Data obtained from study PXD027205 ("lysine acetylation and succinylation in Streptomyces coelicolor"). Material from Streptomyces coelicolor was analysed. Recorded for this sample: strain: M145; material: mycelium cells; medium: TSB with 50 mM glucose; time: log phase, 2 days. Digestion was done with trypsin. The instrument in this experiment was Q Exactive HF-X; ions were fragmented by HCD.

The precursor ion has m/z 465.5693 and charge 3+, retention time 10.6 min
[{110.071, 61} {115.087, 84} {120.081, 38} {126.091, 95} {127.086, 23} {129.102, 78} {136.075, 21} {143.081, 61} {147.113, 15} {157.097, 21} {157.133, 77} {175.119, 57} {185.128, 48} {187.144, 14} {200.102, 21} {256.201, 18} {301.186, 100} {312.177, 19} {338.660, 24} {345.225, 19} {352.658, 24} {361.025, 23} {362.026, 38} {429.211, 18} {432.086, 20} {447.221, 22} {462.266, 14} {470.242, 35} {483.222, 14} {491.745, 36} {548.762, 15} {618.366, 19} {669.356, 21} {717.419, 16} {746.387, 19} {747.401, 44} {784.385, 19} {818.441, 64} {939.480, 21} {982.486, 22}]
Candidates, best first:
  AAGVNPTDWK(carb)HR | 0.90
Mods: carbamylation on K10 | Calculated mass: 1393.6851 Da | Precursor mass error: +0.7 ppm | Intensity explained: 30% | Taxon: Streptomyces coelicolor | Measured neutral mass: 1393.686 Da | Residues whose order the peaks leave open: P6-T7, W9-K10
Marked peaks: 110.071 is imm. H, 115.087 is a2, 143.081 is b2, 175.119 is y1, 200.102 is b3, 312.177 is y2, 491.745 is y7^2, 548.762 is y8^2, 669.356 is y4, 784.385 is y5, 982.486 is y7